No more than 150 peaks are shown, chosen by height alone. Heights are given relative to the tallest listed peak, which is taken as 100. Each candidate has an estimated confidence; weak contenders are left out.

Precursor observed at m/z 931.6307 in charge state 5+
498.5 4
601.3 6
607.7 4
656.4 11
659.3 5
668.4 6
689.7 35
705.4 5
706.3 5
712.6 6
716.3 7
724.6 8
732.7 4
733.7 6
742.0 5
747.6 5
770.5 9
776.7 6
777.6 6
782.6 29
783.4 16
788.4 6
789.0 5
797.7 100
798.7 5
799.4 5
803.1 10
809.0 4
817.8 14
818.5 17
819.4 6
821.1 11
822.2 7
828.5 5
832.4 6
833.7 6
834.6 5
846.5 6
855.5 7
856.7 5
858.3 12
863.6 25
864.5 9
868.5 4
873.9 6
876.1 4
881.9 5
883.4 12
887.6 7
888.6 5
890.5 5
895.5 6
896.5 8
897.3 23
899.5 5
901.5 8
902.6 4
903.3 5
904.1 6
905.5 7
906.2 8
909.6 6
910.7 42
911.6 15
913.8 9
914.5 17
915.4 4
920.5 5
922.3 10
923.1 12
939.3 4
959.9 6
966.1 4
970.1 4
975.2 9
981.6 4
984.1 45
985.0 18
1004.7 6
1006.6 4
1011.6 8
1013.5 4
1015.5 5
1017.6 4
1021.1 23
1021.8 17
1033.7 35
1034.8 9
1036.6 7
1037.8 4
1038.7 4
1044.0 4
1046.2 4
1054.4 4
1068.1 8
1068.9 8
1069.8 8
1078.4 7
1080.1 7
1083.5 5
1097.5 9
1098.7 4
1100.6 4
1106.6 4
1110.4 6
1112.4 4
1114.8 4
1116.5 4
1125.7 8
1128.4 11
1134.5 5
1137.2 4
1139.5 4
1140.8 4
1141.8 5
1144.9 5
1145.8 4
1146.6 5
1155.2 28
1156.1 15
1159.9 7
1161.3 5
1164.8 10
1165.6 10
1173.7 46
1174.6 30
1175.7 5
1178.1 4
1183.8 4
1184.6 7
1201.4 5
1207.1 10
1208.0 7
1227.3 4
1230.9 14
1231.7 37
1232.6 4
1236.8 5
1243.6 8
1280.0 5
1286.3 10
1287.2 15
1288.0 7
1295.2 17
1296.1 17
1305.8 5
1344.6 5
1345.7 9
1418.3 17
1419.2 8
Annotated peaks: 797.7 is b14^2+, 1173.7 is y20^2+, 984.1 is b17^2+, 910.7 is b16^2+, 1033.7 is b18^2+, 1155.2 is b20^2+, 1295.2 is y22^2+, 818.5 is y7, 1418.3 is y24^2+, 914.5 is y8-17, 821.1 is y21^3+, 803.1 is b21^3+, 1097.5 is b19^2+, 770.5 is b20^3+ or b6, 819.4 is y7 isotope, 705.4 is y6, 915.4 is y8-17 isotope
Sequence: EIFHNEGIHSTSIQPEFVQDPLE(me)EGEENKTNC(cam)ILEC(cam)GPDK (very low, 10%) / EIFHNEGIHSTSIQPEFVQDPLEE(me)GEENKTNC(cam)ILEC(cam)GPDK (very low, 10%) / EIFHNEGIHSTSIQPEFVQDPLEEGEE(me)NKTNC(cam)ILEC(cam)GPDK (very low, 10%)

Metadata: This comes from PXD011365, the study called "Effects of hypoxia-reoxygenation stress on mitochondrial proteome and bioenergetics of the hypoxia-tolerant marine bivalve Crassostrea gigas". Species of origin: Magallana gigas. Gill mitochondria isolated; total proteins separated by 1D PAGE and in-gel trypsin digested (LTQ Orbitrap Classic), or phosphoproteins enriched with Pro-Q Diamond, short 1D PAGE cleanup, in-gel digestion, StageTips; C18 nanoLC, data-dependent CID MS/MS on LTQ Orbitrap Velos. Digestion: trypsin. Fragment ions were generated by CID. Fragments were measured at unit resolution, so match them within 0.5 m/z.